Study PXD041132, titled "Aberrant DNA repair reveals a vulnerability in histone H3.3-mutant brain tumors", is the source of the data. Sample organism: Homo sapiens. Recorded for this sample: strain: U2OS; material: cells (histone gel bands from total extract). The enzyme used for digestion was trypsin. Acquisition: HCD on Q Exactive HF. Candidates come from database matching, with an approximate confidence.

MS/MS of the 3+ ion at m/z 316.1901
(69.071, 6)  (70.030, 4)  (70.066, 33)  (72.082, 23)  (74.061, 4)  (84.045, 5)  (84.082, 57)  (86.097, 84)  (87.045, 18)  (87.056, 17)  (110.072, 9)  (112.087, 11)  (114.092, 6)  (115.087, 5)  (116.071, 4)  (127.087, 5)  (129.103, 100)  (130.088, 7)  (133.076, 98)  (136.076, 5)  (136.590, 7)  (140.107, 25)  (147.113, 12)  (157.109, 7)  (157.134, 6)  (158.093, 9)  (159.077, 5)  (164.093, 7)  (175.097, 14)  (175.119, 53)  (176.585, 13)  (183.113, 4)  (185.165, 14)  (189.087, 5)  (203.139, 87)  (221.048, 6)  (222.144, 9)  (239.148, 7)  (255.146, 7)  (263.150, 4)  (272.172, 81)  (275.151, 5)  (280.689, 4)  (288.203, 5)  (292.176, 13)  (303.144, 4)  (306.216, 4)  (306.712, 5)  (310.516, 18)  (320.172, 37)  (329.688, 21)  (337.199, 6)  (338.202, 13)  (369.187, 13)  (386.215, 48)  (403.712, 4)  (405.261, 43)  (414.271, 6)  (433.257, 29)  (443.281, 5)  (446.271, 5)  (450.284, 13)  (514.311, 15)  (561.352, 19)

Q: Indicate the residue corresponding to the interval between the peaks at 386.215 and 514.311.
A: Spacing 128.096 -> lysine (K), residue mass 128.095.

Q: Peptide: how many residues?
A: The peptide is 7 residues long.

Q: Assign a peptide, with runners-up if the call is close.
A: {"RYIKNPR": "confident"}

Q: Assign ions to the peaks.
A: 70.066 -> P immonium, 84.082 -> K-17 immonium, 86.097 -> L/I immonium, 87.056 -> N immonium, 112.087 -> R-17 immonium, 136.076 -> Y immonium, 136.590 -> y(2)^2, 157.109 -> y(1)-18, 158.093 -> y(1)-17, 175.119 -> y(1), 255.146 -> y(2)-17, 272.172 -> y(2), 292.176 -> a(2), 303.144 -> b(2)-17, 310.516 -> precursor-17^3, 320.172 -> b(2), 329.688 -> b(5)-17^2, 338.202 -> b(5)^2, 369.187 -> y(3)-17, 386.215 -> y(3), 405.261 -> a(3), 433.257 -> b(3), 514.311 -> y(4), 561.352 -> b(4)

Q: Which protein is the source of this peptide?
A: T-complex protein 1 subunit gamma (CCT3, P49368), residues 231 to 237.

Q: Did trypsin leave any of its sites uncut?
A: 2 (after R1 and K4).

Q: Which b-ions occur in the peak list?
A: b2, b3, b4 and b5.